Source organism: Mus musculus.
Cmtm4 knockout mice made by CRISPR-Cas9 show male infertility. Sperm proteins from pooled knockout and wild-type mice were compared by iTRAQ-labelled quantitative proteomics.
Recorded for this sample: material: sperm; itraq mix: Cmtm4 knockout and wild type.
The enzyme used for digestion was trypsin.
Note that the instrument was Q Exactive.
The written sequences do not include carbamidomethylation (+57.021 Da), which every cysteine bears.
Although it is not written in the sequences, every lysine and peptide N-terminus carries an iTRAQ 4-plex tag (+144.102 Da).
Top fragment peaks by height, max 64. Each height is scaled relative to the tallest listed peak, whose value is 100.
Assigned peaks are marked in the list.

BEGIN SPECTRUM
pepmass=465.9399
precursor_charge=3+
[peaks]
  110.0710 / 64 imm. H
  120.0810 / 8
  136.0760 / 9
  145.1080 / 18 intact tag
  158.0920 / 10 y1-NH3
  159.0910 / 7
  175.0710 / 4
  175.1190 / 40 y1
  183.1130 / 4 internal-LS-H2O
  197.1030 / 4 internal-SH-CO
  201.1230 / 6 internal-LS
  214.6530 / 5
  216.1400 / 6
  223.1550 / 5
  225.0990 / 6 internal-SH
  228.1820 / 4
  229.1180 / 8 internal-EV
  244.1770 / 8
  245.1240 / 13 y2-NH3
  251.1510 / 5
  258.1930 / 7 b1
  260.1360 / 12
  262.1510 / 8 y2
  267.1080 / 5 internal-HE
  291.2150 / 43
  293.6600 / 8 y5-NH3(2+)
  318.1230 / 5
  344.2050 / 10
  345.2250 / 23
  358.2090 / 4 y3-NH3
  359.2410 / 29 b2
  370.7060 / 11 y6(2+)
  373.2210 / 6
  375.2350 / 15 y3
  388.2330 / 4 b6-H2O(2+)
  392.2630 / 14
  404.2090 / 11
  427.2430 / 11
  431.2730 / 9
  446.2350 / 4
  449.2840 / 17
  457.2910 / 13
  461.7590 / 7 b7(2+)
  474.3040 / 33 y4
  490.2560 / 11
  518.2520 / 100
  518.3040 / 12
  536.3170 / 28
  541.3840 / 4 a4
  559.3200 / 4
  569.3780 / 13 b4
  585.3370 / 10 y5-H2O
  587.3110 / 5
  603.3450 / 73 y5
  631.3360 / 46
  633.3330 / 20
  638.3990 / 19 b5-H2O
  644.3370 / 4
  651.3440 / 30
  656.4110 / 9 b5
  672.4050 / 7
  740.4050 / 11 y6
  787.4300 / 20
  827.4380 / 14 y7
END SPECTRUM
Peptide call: LTPLSHEVISR
Assignment confidence: 99%
Elemental formula: C59[13C]3H106N17[15N]O18 | Calculated mass: 1394.8003 Da | Explained intensity: 47% | Cleavages seen: 9 of 10 | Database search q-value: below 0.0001 | Source protein: Eukaryotic translation initiation factor 2 subunit 3, X-linked (Eif2s3x, Q9Z0N1) | Position in protein: 28-38 | Measured neutral mass: 1394.798 Da | Residues whose order the peaks leave open: P3-L4